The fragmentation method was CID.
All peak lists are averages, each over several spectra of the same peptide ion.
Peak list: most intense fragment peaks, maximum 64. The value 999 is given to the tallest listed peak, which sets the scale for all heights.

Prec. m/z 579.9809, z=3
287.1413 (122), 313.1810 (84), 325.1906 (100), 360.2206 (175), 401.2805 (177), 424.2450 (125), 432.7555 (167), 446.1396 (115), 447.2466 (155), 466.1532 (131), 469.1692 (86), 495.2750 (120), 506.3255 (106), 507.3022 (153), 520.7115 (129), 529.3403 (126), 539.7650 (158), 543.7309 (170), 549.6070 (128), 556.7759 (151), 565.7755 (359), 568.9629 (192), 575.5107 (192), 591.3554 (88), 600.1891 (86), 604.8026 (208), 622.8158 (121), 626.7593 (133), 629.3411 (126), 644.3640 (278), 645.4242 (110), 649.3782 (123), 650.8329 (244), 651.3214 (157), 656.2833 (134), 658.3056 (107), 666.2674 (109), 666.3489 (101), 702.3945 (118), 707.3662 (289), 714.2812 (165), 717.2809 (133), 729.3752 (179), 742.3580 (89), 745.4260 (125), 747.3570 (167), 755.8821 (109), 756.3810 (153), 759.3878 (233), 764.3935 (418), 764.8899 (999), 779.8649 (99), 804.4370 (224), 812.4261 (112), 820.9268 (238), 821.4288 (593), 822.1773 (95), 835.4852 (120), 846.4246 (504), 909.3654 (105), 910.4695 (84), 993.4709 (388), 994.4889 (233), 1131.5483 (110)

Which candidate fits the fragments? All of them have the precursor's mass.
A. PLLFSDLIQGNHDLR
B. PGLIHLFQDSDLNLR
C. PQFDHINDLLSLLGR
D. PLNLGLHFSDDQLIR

Answer: D

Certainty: high, 99%
Explained peaks:
325.19,b3
401.28,y3
446.14,int. SDDQ
495.28,b5
529.34,y4
556.78,y9-H2O(2+)
565.78,y9(2+)
591.36,b6-NH3
644.36,y5
650.83,y11(2+)
707.37,y12(2+)
742.36,y6-NH3
745.43,b7
755.88,y13-NH3(2+)
756.38,y13-NH3(2+) M+1
759.39,y6
764.39,y13(2+)
812.43,y14-NH3(2+)
820.93,y14(2+)
846.42,y7
993.47,y8
994.49,y8 M+1